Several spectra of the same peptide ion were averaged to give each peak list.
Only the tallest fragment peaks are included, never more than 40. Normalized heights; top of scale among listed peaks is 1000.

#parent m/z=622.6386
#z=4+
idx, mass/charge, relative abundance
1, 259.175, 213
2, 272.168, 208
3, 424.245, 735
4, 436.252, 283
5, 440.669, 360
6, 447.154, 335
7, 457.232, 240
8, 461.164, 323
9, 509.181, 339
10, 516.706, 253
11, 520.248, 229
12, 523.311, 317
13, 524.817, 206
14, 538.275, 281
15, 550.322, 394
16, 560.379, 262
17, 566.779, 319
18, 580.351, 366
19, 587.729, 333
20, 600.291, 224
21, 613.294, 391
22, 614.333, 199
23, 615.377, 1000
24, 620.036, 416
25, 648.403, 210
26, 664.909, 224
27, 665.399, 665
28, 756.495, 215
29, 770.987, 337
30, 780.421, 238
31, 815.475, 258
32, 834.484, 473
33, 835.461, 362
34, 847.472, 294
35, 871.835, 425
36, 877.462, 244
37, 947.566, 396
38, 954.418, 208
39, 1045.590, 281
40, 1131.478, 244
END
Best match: HRQVVLNVVLAVVLLWLVAFAK - 90%
Mods: none
Chemical formula: C121H199N31O25
Calculated mass: 2486.5253 Da
Matched intensity: 42%
Residues whose order the peaks leave open: H1-N7, V13-L14, L17-V18, A19-K22
Assignments: 615.377: b11^2+; 424.245: b7^2+; 665.399: y12^2+; 834.484: y7; 947.566: y8; 580.351: y10^2+; 770.987: b14^2+; 523.311: b9^2+; 847.472: b7; 436.252: y4; 1045.590: b9; 664.909: b12^2+; 648.403: y6

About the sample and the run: The biological source of the sample is Zea mays. Fragmentation type: CID.